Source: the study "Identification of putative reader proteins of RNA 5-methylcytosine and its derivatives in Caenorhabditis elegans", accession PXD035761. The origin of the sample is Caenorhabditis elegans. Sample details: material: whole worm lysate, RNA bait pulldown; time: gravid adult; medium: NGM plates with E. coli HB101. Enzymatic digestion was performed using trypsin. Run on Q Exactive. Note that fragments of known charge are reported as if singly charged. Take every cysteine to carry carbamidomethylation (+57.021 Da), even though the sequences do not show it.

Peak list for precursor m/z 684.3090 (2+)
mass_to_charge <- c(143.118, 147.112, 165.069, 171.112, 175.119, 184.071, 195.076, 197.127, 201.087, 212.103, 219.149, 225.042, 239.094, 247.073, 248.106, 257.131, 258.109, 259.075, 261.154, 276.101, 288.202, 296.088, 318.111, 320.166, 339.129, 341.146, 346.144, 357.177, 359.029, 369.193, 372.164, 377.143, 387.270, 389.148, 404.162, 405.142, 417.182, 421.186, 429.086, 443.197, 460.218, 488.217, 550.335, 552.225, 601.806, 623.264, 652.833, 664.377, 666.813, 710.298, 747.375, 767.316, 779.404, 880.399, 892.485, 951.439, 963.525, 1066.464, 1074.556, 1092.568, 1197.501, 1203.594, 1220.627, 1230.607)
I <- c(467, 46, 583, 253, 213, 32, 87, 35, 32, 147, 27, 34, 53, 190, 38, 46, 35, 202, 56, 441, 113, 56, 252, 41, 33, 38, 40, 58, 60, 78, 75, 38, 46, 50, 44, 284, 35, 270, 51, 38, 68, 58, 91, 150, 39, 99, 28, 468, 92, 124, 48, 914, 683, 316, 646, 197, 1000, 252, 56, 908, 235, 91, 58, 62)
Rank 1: AVMDALGSAMCNK
Confidence in the match: very strong
PTMs: only the fixed ones
Chemical formula: C54H94N16O19S3
Calculated mass: 1366.6043 Da
Mass error: -0.6 ppm
Explained intensity: 34%
Bond coverage: 11 of 12
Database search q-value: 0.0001
Precursor neutral mass: 1366.603 Da
Stretches of unproven order: A1-V2
Interpreted peaks: a2 (143.118), y1 (147.112), b2 (171.112), y2 (261.154), internal-MDA (318.111), internal-VMD (346.144), internal-DALG (357.177), y3-NH3 (404.162), b4 (417.182), y3 (421.186), b5 (488.217), y4 (552.225), y5 (623.264), y6 (710.298), y7 (767.316), y8 (880.399), y9 (951.439), y10 (1066.464), y11 (1197.501)